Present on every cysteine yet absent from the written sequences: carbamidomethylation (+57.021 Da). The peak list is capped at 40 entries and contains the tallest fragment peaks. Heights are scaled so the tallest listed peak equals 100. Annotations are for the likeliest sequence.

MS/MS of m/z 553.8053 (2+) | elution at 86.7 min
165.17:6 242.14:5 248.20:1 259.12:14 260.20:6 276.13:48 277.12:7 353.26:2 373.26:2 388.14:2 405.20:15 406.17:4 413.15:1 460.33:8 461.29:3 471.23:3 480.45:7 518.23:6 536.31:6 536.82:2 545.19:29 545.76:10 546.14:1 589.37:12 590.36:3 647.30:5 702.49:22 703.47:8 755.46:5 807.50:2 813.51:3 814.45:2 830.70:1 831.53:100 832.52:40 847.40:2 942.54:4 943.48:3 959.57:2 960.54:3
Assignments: y2-H2O (242.14), a2 (248.20), b2-NH3 (259.12), y2 (260.20), b2 (276.13), y3 (373.26), b3-NH3 (388.14), b3 (405.20), b3 M+1 (406.17), y4 (460.33), y4 M+1 (461.29), y8^2 (480.45), b4 (518.23), parent-NH3^2 (545.76), y5 (589.37), y5 M+1 (590.36), b5 (647.30), y6 (702.49), y6 M+1 (703.47), y7-H2O (813.51), y7 (831.53), y7 M+1 (832.52), b7 (847.40), b8 (960.54)
Sequences that fit: {"FQELESILK": "99%"}
PTMs: none; Calculated monoisotopic mass: 1105.6019 Da; Precursor error: -5.3 ppm; Share of listed intensity explained: 81%; Cleavages seen: 8 of 8; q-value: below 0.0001; Source protein: MIR domain-containing protein (AB1Y20_000761, A0AB34K5R9); Location: 957-965; Precursor neutral mass: 1105.596 Da

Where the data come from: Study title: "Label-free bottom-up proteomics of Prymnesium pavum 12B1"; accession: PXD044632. The sample was taken from Prymnesium parvum. The sample: strain: 12B1; material: lyophilized cell pellet; extract: tryptic peptides (urea/SDS lysate). Enzymatic digestion was performed using trypsin. These are CID spectra acquired on Orbitrap Fusion. Fragment tolerance: 0.5 m/z.